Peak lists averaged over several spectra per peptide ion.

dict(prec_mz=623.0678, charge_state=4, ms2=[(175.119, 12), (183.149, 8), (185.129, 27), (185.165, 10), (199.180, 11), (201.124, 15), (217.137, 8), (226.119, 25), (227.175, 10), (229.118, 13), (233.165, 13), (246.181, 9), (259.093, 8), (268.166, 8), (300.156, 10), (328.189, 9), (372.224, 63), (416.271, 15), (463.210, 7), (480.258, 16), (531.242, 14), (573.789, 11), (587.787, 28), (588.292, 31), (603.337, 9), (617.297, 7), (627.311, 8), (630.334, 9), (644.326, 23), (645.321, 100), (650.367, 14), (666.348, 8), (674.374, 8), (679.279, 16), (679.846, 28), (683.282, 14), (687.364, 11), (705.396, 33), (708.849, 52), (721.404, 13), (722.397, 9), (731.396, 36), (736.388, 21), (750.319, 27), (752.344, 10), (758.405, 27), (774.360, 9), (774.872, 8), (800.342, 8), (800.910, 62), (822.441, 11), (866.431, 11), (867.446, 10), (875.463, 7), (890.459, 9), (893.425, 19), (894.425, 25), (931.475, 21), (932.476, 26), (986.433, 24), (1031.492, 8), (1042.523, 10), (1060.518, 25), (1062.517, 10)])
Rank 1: ALPEWHRPEELLEMLGSEPQK
Confidence in the match: 99%
Other contenders: none
Mods: none
Molecular formula: C111H173N29O34S
Calculated mass: 2488.2420 Da
Protein's organism: Escherichia coli
Residues the ladder does not order: A1-L2, P3-R7, P8-L11, G16-E18, P19-K21
Fragment annotation: y6 645.32, y3 372.22, b13++ 800.91, b11++ 679.85, b2 185.13, y7 758.41, b12++ 736.39, b14++ 866.43, b7 890.46, y6-H2O 627.31

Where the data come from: The specimen is from Escherichia coli. Fragmentation was carried out by HCD.